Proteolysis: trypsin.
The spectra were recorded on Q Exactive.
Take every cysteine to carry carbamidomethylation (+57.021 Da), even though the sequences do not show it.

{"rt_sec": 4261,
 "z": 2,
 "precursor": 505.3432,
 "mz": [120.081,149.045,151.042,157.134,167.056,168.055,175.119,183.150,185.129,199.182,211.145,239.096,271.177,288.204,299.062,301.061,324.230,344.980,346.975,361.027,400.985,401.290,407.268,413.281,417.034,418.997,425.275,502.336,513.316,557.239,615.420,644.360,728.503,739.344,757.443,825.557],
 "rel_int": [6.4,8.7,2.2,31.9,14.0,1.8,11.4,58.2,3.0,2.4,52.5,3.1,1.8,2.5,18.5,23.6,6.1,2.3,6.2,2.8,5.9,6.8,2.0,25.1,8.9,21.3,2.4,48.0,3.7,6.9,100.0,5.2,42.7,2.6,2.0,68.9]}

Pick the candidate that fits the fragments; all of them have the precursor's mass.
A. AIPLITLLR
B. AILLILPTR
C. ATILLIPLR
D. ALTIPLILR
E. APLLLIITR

AIPLITLLR, listed as A. The b and y ions that match come to 9 for A, 4 for B, 2 for C, 6 for D and 4 for E.

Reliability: 0.99
Ions assigned:
ion	m/z
a2+	157.13
y1+	175.12
int IP-CO	183.15
b2+	185.13
int IP	211.15
y2-NH3+	271.18
y2+	288.20
int IPL	324.23
y3+	401.29
y7++	413.28
int PLIT	425.28
y4+	502.34
y5+	615.42
y6+	728.50
y7+	825.56